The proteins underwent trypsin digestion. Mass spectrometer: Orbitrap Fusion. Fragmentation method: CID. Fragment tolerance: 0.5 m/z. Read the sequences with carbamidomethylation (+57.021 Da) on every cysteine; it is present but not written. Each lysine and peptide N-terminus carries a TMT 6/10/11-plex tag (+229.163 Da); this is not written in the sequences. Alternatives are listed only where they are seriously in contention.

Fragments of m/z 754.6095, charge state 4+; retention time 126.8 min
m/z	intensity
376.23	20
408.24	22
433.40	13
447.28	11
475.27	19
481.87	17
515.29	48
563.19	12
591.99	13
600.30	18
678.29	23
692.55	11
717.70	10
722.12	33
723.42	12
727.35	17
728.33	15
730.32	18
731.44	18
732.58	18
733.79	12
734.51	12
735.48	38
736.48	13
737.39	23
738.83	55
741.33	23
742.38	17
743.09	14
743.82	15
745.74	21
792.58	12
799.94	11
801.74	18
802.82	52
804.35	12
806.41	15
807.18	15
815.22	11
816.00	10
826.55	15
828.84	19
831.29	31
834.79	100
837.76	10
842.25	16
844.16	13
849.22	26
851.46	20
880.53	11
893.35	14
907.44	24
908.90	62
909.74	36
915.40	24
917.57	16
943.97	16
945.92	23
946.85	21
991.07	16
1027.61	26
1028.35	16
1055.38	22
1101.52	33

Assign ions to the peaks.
[(475.27, "y3 +HYR"), (806.41, "y6 +AFI"), (907.44, "y7 +T"), (844.16, "y14(2+)"), (917.57, "y15(2+) +F"), (945.92, "y16(2+) +G"), (1027.61, "y17(2+) +Y"), (515.29, "b3 +LGD"), (678.29, "b4 +Y"), (408.24, "b5(2+) +H"), (481.87, "b6(2+) +F"), (591.99, "b8(2+) +YG"), (851.46, "b13(2+)"), (908.90, "b14(2+) +D"), (563.19, "y14(3+) or b7(2+)"), (735.48, "y5 or b11-18(2+)"), (834.79, "y20(3+) or y14-18(2+)")]

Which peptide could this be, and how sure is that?
LGDYHFYGFGTDVDYETAFIHYR
Confidence: firm, 99%
Alternative assignments: -

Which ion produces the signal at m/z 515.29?
m/z 515.29 is labelled b3, which refers to the first 3 residues (LGD), charge 1+.

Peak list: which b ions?
b3, b4, b5, b6, b8, b13 and b14.

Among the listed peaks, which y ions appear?
y3, y6, y7, y14, y15, y16 and y17.